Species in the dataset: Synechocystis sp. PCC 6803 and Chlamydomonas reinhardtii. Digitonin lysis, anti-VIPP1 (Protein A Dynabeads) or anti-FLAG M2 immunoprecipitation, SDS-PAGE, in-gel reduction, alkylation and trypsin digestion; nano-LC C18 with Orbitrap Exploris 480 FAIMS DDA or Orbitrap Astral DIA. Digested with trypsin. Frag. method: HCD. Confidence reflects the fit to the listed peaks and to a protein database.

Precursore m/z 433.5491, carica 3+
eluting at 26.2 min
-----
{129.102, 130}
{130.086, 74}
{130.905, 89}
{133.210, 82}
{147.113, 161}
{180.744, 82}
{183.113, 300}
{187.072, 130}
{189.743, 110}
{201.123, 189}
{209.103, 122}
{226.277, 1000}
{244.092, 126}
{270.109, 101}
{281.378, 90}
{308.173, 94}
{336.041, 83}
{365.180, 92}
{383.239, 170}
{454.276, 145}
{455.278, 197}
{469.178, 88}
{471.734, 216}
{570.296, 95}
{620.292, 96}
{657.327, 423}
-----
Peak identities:
147.113,y1
570.296,y6
657.327,y7
471.734,y10^2
129.102,y1-18
130.086,y1-17
201.123,a2
244.092,internal GAD
Candidate: EVGADAVSHGATGK 0.90
Calculated mass: 1297.6262 Da
Explained intensity: 32%
Protein: argininosuccinate synthase (CHLRE_09g416050v5, A8J506)
Protein positions: 145-158
Neutral mass: 1297.625 Da